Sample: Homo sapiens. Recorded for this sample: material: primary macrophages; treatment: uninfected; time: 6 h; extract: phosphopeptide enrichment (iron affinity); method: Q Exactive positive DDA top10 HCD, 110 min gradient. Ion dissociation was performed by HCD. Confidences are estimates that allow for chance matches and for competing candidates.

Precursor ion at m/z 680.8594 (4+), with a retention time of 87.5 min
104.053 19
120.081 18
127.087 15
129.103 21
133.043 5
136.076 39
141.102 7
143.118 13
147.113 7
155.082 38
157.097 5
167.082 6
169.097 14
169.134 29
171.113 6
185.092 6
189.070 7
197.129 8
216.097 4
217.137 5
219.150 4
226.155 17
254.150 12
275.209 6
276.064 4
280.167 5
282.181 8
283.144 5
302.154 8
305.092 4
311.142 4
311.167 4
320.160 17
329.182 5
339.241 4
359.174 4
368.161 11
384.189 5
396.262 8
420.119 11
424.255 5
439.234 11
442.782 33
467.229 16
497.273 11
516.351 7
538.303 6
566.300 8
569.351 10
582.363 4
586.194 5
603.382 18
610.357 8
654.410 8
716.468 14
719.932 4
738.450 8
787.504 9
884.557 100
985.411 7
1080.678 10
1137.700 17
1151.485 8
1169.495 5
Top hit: VGYFVSGC(cam)DPSIMGIGPVPAISGALKK
Assignment confidence: 99%
PTMs: carbamidomethylation on C8; Calculated monoisotopic mass: 2719.4077 Da; Intensity explained: 89%; Bonds covered: 17 of 26; Residues the ladder does not order: V1-G2, S6-D9, P10-S11, G14-I15, P17-V18, G23-L25
Fragment assignments:
104.053 19 imm. M
120.081 18 imm. F
127.087 15 internal-GP-CO
129.103 21 a2
133.043 5 imm. C(cam)
136.076 39 imm. Y
141.102 7 internal-PA-CO
143.118 13 internal-GI-CO
147.113 7 y1
155.082 38 internal-GP
157.097 5 b2
167.082 6 internal-PS-H2O
169.097 14 internal-PA
169.134 29 internal-PV-CO
171.113 6 internal-GI
185.092 6 internal-PS
189.070 7 internal-MG
197.129 8 internal-PV
216.097 4 internal-SGA
217.137 5 n/a
219.150 4 n/a
226.155 17 n/a
254.150 12 internal-GPV
275.209 6 y2
276.064 4 internal-C(cam)D
280.167 5 n/a
282.181 8 internal-PAI
283.144 5 internal-YF-CO
302.154 8 b3-H2O
305.092 4 internal-SGC(cam)
311.142 4 internal-YF
311.167 4 n/a
320.160 17 b3
329.182 5 internal-AISG
339.241 4 n/a
359.174 4 internal-MGIG
368.161 11 internal-GYF
384.189 5 n/a
396.262 8 n/a
420.119 11 internal-SGC(cam)D
424.255 5 n/a
439.234 11 a4
442.782 33 y9++
467.229 16 b4
497.273 11 internal-PAISGA
516.351 7 y5
538.303 6 a5
566.300 8 b5
569.351 10 y12++
582.363 4 n/a
586.194 5 n/a
603.382 18 y6
610.357 8 n/a
654.410 8 y14++
716.468 14 y7
719.932 4 y15++
738.450 8 n/a
787.504 9 y8
884.557 100 y9
985.411 7 b9
1080.678 10 y11
1137.700 17 y12
1151.485 8 b11-H2O
1169.495 5 b11